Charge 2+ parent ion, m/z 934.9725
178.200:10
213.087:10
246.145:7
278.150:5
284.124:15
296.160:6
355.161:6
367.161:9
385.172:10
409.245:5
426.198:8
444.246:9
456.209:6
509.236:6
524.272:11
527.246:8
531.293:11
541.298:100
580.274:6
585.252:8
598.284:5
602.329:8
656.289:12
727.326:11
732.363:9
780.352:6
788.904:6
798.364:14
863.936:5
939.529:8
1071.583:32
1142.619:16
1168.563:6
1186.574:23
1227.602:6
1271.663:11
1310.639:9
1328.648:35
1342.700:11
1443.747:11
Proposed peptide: AAPDATAEAPKGFTPPTLN
ID confidence: 0.99
Modifications: none | Chemical formula: C83H129N21O28 | Mass error: -0.6 ppm | Explained intensity: 82% | Cleavages seen: 11 of 18 | Order not fixed by the main ion series: P3-D4, P10-F13, P16-T17, L18-N19
Fragment annotation:
  213.087 int PD
  246.145 y2
  278.150 int TPP-H2O
  284.124 int APD
  296.160 int TPP
  355.161 b4
  385.172 int PDAT
  409.245 int PPTL
  426.198 b5
  444.246 y4
  456.209 int PDATA
  509.236 b6-H2O
  524.272 y5-NH3
  527.246 b6
  531.293 int PKGFT
  541.298 y5
  580.274 b7-H2O
  585.252 int PDATAE
  598.284 b7
  727.326 b8
  780.352 b9-H2O
  798.364 b9
  863.936 y17 2+
  1071.583 y10
  1142.619 y11
  1227.602 b13
  1271.663 y12
  1310.639 b14-H2O
  1328.648 b14
  1342.700 y13
  1443.747 y14

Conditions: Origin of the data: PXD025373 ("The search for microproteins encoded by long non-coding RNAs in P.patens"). Sample: Physcomitrium patens. Digestion enzyme: none used. MS/MS on Q Exactive HF, fragmentation by HCD.